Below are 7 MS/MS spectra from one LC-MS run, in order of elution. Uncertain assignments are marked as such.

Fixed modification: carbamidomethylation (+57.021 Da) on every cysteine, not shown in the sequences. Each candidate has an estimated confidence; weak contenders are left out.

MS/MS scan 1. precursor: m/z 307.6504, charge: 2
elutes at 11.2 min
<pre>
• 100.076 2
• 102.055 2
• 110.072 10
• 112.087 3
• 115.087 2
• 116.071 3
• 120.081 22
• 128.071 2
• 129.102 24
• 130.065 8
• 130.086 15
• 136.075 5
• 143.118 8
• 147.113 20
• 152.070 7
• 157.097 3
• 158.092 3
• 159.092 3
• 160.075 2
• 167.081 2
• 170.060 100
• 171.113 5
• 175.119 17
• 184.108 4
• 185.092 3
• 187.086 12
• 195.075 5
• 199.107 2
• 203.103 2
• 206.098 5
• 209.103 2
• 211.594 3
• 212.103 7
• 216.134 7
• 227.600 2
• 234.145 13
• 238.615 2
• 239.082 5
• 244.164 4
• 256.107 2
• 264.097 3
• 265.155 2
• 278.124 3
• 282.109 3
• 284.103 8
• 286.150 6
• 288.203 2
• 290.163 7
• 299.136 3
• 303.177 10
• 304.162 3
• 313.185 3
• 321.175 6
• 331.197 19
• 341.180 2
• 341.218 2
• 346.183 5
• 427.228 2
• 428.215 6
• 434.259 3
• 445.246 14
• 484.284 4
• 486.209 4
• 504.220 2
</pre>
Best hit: none found

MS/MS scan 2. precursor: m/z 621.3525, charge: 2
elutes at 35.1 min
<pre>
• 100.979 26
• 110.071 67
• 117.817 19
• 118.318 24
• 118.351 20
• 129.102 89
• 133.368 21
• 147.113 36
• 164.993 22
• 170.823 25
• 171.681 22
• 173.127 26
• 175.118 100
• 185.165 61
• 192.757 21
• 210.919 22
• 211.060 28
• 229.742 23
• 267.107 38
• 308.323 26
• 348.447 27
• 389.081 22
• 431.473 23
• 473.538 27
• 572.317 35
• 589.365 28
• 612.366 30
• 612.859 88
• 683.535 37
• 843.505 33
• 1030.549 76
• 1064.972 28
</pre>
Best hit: unidentified

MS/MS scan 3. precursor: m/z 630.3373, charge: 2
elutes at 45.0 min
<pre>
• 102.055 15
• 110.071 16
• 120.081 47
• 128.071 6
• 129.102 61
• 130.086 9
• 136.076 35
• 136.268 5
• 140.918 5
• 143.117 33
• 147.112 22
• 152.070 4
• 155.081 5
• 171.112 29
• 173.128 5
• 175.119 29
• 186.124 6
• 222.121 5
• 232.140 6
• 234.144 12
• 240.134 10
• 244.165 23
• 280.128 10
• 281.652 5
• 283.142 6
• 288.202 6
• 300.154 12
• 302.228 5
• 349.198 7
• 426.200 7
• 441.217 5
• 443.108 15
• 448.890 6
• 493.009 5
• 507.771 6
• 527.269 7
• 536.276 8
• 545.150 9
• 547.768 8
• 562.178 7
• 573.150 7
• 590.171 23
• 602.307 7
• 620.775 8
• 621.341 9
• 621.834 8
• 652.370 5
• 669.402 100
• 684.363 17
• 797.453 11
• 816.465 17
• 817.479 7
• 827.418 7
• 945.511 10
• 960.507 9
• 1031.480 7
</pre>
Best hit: GLEYLHTTTPK (confidence 80%)
Marked peaks:
* 147.112 = y1
* 244.165 = y2
* 684.363 = y6
* 797.453 = y7
* 960.507 = y8
* 171.112 = b2
* 300.154 = b3
* 129.102 = y1-18
* 130.086 = y1-17
* 536.276 = y9-18^2
* 143.117 = a2
* 102.055 = imm(E)
* 110.071 = imm(H)
* 136.076 = imm(Y)

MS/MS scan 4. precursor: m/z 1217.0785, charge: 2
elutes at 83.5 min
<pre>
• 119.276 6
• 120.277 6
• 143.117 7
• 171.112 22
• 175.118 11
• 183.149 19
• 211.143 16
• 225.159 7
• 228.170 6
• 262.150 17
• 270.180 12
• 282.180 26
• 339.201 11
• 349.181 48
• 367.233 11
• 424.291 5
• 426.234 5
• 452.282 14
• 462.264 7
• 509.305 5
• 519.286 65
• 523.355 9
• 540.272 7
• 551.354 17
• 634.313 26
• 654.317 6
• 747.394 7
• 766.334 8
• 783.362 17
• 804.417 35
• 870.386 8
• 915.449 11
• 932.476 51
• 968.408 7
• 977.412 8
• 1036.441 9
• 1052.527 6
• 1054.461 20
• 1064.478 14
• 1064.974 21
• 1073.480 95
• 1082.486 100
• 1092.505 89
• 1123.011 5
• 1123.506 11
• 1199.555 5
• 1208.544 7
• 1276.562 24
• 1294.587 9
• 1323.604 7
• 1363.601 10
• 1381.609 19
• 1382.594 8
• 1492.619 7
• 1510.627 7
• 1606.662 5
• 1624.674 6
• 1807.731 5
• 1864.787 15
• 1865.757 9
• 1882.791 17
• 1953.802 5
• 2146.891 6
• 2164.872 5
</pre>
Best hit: unknown

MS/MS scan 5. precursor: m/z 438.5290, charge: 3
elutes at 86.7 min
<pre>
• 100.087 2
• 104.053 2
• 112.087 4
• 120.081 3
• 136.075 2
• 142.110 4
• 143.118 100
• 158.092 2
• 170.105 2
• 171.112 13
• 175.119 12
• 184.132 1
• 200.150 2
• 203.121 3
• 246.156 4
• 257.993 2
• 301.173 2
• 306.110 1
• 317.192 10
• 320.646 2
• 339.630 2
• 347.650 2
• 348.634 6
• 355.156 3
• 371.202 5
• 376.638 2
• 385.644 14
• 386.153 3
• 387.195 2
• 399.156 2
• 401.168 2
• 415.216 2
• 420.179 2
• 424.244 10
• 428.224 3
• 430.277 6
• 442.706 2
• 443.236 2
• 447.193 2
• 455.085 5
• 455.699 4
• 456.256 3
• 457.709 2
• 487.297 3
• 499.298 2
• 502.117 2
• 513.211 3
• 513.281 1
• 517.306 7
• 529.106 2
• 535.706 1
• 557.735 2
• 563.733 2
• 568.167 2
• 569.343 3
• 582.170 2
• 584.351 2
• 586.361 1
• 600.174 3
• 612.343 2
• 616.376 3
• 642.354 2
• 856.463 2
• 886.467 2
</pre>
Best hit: no reliable match

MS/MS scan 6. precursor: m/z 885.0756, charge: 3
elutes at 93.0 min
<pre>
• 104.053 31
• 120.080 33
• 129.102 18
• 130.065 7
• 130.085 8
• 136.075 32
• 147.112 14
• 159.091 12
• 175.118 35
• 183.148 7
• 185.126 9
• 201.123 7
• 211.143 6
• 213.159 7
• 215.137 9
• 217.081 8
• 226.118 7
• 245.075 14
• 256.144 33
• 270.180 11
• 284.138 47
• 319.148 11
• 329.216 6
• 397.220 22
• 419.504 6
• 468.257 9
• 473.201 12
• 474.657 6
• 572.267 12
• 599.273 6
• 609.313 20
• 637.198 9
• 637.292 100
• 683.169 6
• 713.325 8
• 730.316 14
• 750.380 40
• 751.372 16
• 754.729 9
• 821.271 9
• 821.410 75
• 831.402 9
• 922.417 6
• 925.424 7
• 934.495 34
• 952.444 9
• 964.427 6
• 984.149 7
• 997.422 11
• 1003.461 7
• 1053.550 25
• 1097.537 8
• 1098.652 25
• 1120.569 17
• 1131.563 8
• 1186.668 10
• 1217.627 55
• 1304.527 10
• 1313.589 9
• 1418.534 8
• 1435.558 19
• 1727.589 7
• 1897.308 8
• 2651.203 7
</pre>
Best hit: not identified

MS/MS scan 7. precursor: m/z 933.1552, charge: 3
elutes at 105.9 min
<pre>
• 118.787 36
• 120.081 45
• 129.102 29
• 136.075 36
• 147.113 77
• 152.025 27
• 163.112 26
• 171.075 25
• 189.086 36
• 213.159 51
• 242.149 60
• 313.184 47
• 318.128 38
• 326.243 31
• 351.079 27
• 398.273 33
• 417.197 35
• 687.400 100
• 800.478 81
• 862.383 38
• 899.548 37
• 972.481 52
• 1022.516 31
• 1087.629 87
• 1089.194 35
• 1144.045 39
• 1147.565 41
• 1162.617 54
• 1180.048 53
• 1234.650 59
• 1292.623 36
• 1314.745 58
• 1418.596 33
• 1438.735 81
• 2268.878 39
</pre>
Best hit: no reliable match

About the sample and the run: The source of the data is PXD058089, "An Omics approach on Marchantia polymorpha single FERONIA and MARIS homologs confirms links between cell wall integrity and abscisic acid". The sample originates from Marchantia polymorpha. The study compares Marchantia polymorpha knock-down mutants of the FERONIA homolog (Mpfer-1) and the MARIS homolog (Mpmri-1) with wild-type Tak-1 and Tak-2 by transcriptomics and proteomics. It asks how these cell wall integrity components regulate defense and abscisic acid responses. Conditions of this sample: run type: fraction series; material: thallus with rhizoids; pooled conditions: Tak-1, Tak-2, Mpfer-1, Mpmri-1; extract: strong cation exchange fractionation; fraction: SCX fraction 8. The digesting enzyme was trypsin. Instrument used: Q Exactive Plus. Fragmentation used: HCD.